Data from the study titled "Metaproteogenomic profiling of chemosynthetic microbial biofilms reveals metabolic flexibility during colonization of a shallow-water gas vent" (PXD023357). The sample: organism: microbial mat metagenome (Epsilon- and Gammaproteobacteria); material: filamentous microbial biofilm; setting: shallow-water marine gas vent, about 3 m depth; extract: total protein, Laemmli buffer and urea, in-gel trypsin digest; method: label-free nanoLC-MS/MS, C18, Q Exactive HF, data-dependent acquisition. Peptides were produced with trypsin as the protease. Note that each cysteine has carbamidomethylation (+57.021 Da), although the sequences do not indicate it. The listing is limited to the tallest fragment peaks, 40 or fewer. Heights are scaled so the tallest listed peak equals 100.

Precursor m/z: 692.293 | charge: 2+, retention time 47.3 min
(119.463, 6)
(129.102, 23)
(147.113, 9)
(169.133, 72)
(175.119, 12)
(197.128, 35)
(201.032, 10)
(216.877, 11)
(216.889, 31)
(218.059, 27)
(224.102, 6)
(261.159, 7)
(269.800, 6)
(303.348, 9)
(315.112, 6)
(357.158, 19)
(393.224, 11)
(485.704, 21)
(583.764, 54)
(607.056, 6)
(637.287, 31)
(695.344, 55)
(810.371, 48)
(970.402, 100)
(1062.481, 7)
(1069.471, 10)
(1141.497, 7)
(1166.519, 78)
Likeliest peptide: GCPVCN(deam)GSGYVGR (confident)
Mods: deamidation on N6
Molecular formula: C55H86N18O20S2
Calculated monoisotopic mass: 1382.5707 Da
Share of listed intensity explained: 75%
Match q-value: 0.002
Observed mass: 1382.571 Da
Peak identities:
  169.133 PV-CO internal
  175.119 y1
  197.128 PV internal
  218.059 b2
  315.112 b3
  357.158 CPV internal
  485.704 y9(2+)
  583.764 y11(2+)
  695.344 y7
  810.371 y8
  970.402 y9
  1069.471 y10
  1166.519 y11